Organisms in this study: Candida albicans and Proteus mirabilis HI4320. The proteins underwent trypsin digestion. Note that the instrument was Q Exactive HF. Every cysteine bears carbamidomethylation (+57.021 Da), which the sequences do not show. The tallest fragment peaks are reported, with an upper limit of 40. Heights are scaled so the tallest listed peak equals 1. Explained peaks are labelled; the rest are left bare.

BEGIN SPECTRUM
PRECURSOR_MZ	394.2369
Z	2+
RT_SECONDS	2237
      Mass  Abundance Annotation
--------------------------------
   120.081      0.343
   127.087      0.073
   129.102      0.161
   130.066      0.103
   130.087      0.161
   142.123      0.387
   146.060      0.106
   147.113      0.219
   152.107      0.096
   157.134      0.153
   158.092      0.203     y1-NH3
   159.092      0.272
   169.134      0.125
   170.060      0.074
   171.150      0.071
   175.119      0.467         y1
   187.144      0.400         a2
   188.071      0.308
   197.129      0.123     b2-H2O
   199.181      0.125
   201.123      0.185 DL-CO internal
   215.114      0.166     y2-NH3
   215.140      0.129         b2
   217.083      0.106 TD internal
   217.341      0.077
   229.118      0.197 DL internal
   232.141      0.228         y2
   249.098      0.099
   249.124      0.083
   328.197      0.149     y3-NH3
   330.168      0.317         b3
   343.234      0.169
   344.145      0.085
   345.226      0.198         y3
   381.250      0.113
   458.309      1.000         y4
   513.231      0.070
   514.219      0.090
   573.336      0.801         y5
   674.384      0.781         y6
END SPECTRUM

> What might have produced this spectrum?
ITDLIGR - secure, 99%

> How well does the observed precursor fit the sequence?
Calc. m/z 394.2373, error -0.9 ppm.

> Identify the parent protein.
Glutamate synthase [NADPH] large chain (gltB, B4EXM7, Proteus mirabilis), residues 1158 to 1164.

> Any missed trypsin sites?
The peptide contains none.